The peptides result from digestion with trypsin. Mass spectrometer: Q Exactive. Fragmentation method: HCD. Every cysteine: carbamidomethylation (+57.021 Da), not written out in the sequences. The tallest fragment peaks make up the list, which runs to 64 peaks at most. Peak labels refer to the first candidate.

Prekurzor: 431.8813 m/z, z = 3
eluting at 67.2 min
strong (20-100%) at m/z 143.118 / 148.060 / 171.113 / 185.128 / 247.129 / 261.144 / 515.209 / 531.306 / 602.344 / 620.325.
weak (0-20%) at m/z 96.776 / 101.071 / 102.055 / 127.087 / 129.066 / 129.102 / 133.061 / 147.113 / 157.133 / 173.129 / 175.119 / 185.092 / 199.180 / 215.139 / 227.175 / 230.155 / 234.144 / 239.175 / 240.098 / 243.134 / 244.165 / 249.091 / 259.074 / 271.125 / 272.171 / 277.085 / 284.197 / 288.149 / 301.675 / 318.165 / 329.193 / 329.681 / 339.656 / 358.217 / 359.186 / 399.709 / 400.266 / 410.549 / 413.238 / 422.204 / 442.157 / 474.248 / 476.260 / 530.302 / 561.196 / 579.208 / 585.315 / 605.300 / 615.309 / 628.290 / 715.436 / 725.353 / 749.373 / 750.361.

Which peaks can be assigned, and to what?
147.113  y1 +K
244.165  y2 +P
400.266  y3 +R
531.306  y4 +M
602.344  y5 +A
301.675  y5++
358.217  y6++ +I
277.085  b2 +M(ox)E
579.208  b6
129.102  y1-H2O
585.315  y5-NH3
259.074  b2-H2O
515.209  b6-CH4SO
561.196  b6-H2O
628.290  b7-CH4SO
249.091  a2
410.549  precursor-CH4SO+++
359.186  internal AMR
102.055  imm. E

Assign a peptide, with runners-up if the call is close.
M(ox)ESSGAIAMRPK
Certainty: 99%

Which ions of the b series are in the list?
b2 and b6.

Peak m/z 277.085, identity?
That peak, m/z 277.085, is b2: the first 2 residues (ME), charge 1+.

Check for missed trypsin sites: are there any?
No missed cleavages.